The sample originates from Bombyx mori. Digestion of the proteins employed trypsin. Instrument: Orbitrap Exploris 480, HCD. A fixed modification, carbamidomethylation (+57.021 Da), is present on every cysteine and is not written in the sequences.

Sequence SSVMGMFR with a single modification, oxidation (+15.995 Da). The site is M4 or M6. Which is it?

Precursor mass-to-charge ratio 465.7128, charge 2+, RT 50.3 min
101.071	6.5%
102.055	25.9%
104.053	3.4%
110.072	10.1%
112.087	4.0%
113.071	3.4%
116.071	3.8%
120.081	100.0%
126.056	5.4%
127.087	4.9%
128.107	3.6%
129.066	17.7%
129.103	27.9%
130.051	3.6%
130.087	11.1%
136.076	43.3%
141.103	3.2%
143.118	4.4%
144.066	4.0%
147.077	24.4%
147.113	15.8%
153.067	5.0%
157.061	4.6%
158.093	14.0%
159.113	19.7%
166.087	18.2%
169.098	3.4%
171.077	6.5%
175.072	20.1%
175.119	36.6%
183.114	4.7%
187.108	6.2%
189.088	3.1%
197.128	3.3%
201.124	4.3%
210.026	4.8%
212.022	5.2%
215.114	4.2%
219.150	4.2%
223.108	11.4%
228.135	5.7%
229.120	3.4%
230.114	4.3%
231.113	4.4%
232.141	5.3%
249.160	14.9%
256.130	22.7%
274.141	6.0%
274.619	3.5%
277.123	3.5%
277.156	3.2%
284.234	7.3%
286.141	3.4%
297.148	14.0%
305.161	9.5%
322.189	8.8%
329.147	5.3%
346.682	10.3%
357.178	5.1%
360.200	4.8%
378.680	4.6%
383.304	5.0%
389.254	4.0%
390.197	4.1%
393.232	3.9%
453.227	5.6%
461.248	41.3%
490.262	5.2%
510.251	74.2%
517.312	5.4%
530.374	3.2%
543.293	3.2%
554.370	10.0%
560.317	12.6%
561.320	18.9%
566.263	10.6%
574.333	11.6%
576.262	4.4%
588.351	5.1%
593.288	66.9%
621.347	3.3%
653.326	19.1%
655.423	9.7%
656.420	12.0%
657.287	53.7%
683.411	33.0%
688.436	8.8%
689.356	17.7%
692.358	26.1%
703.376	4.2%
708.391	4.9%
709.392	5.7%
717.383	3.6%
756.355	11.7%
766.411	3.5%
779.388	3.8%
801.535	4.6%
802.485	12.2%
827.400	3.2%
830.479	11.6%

Localization to M4 is in line with y3 at 453.227 and y4 at 510.251; localization to M6 is not. The site is M4, that is, SSVM[Oxidation]GMFR.

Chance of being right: 0.99
Ion assignments:
120.081 → Imm-F
510.251 → y4
593.288 → y5-CH4SO
657.287 → y5
175.119 → y1
692.358 → y6-CH4SO
147.077 → a2
256.130 → b3-H2O
175.072 → b2
297.148 → y5-CH4SO²⁺
158.093 → y1-NH3
756.355 → y6
346.682 → y6-CH4SO²⁺
305.161 → y2-NH3
322.189 → y2
274.141 → b3
453.227 → y3
329.147 → y5²⁺
357.178 → b4-CH4SO
378.680 → y6²⁺
157.061 → b2-H2O
112.087 → Imm-R-NH3
779.388 → y7-CH4SO
104.053 → Imm-M